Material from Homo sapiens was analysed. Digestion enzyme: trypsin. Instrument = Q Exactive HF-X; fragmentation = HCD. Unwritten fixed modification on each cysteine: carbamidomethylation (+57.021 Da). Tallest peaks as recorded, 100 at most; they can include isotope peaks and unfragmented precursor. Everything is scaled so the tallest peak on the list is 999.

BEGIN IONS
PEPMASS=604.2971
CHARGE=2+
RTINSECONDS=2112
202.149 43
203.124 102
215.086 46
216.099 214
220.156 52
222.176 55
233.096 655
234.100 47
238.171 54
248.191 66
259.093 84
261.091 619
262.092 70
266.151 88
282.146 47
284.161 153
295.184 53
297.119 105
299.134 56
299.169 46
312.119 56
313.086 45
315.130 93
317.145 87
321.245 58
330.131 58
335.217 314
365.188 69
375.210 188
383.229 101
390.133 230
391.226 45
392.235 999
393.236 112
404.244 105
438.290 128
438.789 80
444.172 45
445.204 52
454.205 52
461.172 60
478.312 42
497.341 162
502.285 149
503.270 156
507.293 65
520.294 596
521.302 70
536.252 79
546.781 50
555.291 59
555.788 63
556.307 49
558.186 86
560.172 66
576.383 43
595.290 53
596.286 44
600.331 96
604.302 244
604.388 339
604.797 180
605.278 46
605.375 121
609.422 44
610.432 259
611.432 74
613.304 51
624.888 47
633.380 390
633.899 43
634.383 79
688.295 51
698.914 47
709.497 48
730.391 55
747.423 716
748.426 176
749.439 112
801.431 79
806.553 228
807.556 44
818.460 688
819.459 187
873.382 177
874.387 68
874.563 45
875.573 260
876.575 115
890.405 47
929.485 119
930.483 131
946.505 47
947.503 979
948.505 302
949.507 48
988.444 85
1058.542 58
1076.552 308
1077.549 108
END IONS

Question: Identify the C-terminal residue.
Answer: R, arginine.

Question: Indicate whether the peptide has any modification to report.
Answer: Yes. Mods: a heavy SILAC label on R10.

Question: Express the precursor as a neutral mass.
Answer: Taking the proton mass 1.00728 off the m/z and then multiplying by 2 gives 1206.580 Da.

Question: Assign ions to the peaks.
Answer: 233.10 a2; 234.10 a2 iso1; 259.09 internal EE; 261.09 b2; 262.09 b2 iso1; 295.18 y2; 297.12 internal EAN-H2O; 299.17 internal ANI; 312.12 internal EEA-H2O; 315.13 internal EAN; 330.13 internal EEA; 375.21 y3-NH3; 390.13 b3; 392.24 y3; 393.24 y3 iso1; 444.17 internal EEAN; 461.17 b4; 502.29 y4-H2O; 503.27 y4-NH3; 520.29 y4; 521.30 y4 iso1; 558.19 b5-NH3; 595.29 parent-H2O++; 633.38 y5; 634.38 y5 iso1; 688.30 b6; 730.39 y6-NH3; 747.42 y6; 748.43 y6 iso1; 801.43 y7-NH3; 818.46 y7; 819.46 y7 iso1; 929.49 y8-H2O; 930.48 y8-NH3; 947.50 y8; 948.51 y8 iso1; 949.51 y8 iso2; 1058.54 y9-H2O; 1076.55 y9; 1077.55 y9 iso1

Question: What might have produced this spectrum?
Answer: MEEANIQPNR[Label:13C(6)]
P(correct): 99%

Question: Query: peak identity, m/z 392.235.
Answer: The identity of the m/z 392.235 peak is y3: the last 3 residues (PNR), charge 1+.

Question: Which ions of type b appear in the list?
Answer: b2, b3, b4 and b6.

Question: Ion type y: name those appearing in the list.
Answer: y2, y3, y4, y5, y6, y7, y8 and y9.

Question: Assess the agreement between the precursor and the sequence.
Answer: The m/z calculates to 604.2952, so the error is +3.1 ppm.